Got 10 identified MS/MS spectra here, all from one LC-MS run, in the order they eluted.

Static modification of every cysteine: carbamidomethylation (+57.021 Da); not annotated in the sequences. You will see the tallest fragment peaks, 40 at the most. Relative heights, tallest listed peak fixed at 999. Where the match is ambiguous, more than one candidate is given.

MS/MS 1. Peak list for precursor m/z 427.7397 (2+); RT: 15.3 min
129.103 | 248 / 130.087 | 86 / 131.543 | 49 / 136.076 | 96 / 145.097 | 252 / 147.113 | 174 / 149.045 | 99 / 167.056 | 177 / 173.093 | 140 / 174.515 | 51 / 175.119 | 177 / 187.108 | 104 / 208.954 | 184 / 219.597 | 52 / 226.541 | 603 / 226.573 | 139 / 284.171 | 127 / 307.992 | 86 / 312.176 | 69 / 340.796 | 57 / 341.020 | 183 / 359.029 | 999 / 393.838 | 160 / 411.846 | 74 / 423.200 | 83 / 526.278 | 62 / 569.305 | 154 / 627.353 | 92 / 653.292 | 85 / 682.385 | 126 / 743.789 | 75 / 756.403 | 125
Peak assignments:
- 147.11: y1
- 284.17: y2
- 569.31: y5
- 682.39: y6
- 173.09: b2
- 129.10: y1-18
- 130.09: y1-17
- 145.10: a2
- 423.20: int GDIH
Proposed peptide: TAIGDIHK - almost certain
Calculated mass: 853.4658 Da
Share of listed intensity explained: 27%
Precursor neutral mass: 853.465 Da
Residues whose order the peaks leave open: T1-A2, G4-I6

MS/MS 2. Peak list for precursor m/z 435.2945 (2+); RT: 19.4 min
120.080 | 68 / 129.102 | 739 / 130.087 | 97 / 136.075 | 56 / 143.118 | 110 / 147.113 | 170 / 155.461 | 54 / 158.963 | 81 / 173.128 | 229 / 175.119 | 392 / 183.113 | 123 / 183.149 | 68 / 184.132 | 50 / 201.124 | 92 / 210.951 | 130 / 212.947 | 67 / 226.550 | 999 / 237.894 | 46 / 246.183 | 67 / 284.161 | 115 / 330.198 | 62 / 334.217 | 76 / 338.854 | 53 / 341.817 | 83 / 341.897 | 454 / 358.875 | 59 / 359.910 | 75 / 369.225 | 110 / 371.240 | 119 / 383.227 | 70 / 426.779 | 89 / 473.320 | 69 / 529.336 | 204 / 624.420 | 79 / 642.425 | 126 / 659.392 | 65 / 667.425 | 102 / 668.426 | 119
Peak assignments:
- 147.11: y1
- 246.18: y2
- 529.34: y5
- 642.43: y6
- 371.24: y7^2
- 624.42: b6
- 129.10: y1-18
- 130.09: y1-17
- 426.78: parent-17^2
Proposed peptide: KVIPSVVK - almost certain
Calculated mass: 868.5746 Da
Share of listed intensity explained: 29%
Precursor neutral mass: 868.574 Da
Residues whose order the peaks leave open: P4-V6

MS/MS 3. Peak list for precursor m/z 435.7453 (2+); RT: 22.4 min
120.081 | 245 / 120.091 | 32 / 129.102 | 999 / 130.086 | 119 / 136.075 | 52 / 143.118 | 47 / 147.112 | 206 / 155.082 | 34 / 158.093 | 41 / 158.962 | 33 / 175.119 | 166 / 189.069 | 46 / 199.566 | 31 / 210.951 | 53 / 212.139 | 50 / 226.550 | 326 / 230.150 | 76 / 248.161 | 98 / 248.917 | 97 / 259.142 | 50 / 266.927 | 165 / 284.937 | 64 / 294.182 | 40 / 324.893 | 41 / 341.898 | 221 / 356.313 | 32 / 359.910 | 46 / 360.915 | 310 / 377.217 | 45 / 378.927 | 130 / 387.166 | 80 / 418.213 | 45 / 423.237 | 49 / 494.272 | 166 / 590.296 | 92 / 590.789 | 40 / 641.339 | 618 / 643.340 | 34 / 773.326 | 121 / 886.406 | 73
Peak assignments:
- 175.12: y1
- 423.24: y3
- 494.27: y4
- 641.34: y5
- 230.15: b2
- 377.22: b3
- 158.09: y1-17
- 259.14: y2-17
- 212.14: b2-18
- 120.08: F immonium
Proposed peptide: TKFAFTR - highly likely
Calculated mass: 869.4759 Da
Share of listed intensity explained: 29%
Precursor neutral mass: 869.476 Da
Residues whose order the peaks leave open: T1-K2, F5-T6

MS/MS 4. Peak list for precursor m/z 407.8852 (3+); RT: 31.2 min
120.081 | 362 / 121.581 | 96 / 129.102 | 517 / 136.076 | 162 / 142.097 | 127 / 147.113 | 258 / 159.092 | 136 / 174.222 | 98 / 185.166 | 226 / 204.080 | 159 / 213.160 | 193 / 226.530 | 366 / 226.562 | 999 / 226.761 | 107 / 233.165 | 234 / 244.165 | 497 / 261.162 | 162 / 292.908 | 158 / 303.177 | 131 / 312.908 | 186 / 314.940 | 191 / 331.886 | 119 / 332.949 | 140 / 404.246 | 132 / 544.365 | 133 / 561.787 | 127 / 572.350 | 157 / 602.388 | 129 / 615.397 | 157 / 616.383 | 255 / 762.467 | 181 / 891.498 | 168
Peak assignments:
- 303.18: y3
- 544.37: y5
- 615.40: y6
- 762.47: y7
- 891.50: y8
- 561.79: y10^2
- 120.08: F immonium
Proposed peptide: VCAEFAKLGAR - almost certain
Calculated mass: 1220.6336 Da
Share of listed intensity explained: 18%
Precursor neutral mass: 1220.634 Da
Residues whose order the peaks leave open: C2-A3, K7-L8, G9-R11

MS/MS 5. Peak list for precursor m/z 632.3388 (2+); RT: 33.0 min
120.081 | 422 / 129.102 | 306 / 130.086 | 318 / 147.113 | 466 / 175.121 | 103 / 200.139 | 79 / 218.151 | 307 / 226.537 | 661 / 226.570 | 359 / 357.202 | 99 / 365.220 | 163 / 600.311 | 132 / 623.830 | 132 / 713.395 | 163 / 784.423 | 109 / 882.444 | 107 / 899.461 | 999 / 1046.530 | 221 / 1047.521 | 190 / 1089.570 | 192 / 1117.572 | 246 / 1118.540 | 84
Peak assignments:
- 147.11: y1
- 218.15: y2
- 365.22: y3
- 600.31: b5
- 713.40: b6
- 357.20: b6^2
- 899.46: b8
- 1046.53: b9
- 1117.57: b10
- 129.10: y1-18
- 130.09: y1-17
- 200.14: y2-18
- 1089.57: y10-18
- 623.83: parent-17^2
- 120.08: F immonium
Proposed peptide: RSQEVLADFAK - almost certain
Calculated mass: 1262.6619 Da
Share of listed intensity explained: 72%
Precursor neutral mass: 1262.663 Da
Residues whose order the peaks leave open: R1-V5, A7-D8

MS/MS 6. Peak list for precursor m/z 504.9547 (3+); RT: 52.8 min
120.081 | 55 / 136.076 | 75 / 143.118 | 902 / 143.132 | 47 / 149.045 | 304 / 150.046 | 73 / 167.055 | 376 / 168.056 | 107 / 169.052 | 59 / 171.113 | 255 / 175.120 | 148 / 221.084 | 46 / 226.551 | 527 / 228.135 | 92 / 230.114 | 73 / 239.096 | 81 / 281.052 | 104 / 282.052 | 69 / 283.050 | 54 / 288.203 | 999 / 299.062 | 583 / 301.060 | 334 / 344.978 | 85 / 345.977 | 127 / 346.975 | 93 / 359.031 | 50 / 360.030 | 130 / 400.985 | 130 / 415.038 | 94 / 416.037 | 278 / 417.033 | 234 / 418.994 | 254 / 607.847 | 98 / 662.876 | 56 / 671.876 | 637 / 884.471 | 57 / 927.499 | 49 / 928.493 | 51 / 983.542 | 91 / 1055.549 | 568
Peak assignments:
- 175.12: y1
- 288.20: y2
- 607.85: y10^2
- 671.88: y12^2
- 171.11: b2
- 228.14: b3
- 662.88: y12-18^2
- 143.12: a2
- 230.11: int GAT
Proposed peptide: AVGATIVNRVEDLR - highly likely
Calculated mass: 1511.8420 Da
Share of listed intensity explained: 39%
Precursor neutral mass: 1511.842 Da
Residues whose order the peaks leave open: A1-V2, T5-D12

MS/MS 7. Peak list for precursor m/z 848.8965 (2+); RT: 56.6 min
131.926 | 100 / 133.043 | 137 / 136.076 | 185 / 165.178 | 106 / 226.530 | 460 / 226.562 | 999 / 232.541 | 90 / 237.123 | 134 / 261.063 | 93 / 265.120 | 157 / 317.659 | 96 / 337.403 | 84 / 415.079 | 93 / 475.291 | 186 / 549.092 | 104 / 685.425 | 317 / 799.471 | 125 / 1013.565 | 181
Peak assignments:
- 475.29: y5
- 685.43: y7
- 799.47: y8
- 1013.57: y10
- 133.04: C(cam) immonium
- 136.08: Y immonium
Proposed peptide: YDCSSADVNPIGAISK - highly likely
Calculated mass: 1695.7774 Da
Share of listed intensity explained: 31%
Precursor neutral mass: 1695.778 Da
Residues whose order the peaks leave open: Y1-A6, D7-V8, P10-I11, G12-K16

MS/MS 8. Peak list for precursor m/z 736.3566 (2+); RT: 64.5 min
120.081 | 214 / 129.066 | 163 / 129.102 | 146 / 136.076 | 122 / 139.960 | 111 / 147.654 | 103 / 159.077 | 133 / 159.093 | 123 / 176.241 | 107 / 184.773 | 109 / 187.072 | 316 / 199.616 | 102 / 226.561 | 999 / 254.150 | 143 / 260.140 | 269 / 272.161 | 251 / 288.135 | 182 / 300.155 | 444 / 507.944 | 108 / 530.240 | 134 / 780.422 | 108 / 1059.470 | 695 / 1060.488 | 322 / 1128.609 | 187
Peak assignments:
- 1059.47: y9
- 530.24: y9^2
- 187.07: b2
- 300.16: b3
- 129.10: y1-18
- 159.08: a2
- 272.16: a3
- 159.09: W immonium
Proposed peptide: EGIIPAWEDEANK - highly likely
Calculated mass: 1470.6991 Da
Share of listed intensity explained: 40%
Precursor neutral mass: 1470.699 Da
Residues whose order the peaks leave open: E1-G2, P5-K13

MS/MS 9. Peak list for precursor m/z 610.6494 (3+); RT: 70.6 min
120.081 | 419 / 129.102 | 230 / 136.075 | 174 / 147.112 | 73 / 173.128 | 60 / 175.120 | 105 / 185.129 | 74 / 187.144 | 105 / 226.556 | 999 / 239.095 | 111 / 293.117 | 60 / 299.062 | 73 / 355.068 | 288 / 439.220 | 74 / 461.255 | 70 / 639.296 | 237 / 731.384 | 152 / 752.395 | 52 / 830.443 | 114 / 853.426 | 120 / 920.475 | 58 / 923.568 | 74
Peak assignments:
- 147.11: y1
- 439.22: y3
- 639.30: y5
- 752.40: y6
- 853.43: y7
- 731.38: b7
- 830.44: b8
- 129.10: y1-18
- 120.08: F immonium
- 136.08: Y immonium
Proposed peptide: VKGMVTDVFTIAEYEK - highly likely
Calculated mass: 1828.9281 Da
Share of listed intensity explained: 44%
Precursor neutral mass: 1828.926 Da
Residues whose order the peaks leave open: V1-D7, A12-E13, Y14-E15

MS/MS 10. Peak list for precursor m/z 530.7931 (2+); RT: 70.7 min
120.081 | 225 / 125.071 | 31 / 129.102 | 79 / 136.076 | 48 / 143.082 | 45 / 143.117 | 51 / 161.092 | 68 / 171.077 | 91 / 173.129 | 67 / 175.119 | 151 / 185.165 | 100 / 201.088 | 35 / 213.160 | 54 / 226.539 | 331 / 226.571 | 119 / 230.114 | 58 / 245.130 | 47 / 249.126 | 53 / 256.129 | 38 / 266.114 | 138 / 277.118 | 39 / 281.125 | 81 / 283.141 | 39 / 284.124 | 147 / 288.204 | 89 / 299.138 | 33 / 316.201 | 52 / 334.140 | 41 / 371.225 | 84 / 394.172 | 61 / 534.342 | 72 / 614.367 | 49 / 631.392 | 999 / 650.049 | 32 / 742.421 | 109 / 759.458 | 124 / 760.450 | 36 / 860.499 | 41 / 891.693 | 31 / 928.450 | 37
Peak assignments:
- 175.12: y1
- 288.20: y2
- 534.34: y4
- 631.39: y5
- 316.20: y5^2
- 759.46: y6
- 860.50: y7
- 201.09: b2
- 614.37: y5-17
- 742.42: y6-17
- 284.12: b3-18
- 185.17: int VL-28
- 213.16: int VL
- 230.11: int TQ
- 245.13: int PF
- 120.08: F immonium
Proposed peptide: [+42.0106]-ASTQPFVLR - almost certain
Calculated mass: 1059.5713 Da
Share of listed intensity explained: 58%
Precursor neutral mass: 1059.572 Da
Residues whose order the peaks leave open: A1-S2, F6-V7

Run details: Sample from Fomitopsis pinicola. Proteins run briefly into SDS-PAGE, excised as a single band, trypsin digested; peptides analysed by LC-MS/MS on an Orbitrap (Q-Exactive HF / Exploris 480). Digestion of the proteins employed trypsin. Spectra were acquired on Orbitrap Exploris 480.